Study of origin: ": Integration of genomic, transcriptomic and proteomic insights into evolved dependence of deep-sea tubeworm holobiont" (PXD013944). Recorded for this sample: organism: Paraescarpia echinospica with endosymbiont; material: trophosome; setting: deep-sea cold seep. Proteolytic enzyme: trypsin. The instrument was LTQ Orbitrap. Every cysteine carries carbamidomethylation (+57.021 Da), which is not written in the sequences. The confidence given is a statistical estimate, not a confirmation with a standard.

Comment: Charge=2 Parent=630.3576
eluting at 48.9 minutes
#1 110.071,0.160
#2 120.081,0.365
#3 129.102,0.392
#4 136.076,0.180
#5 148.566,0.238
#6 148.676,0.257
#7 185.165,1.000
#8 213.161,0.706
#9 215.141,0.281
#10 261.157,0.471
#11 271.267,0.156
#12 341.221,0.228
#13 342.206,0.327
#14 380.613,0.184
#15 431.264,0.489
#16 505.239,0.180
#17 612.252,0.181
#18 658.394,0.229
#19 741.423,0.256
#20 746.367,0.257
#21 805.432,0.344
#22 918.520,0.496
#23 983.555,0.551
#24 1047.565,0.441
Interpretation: VLELM[+15.9949]NIAVNK
Estimated confidence: almost certain
Mods: oxidation on M5
Formula: C55H98N14O17S
Monoisotopic mass: 1258.6955 Da
Intensity explained: 65%
Backbone bonds with an ion: 6 of 10
Precursor neutral mass: 1258.701 Da
Order taken from the database: V1-L2, N6-I7, A8-V9, N10-K11
Fragment annotation: 129.102 y1-H2O, 185.165 a2, 213.161 b2, 261.157 y2, 342.206 b3, 431.264 y4, 658.394 y6, 805.432 y7, 918.520 y8, 983.555 y9-CH4SO, 1047.565 y9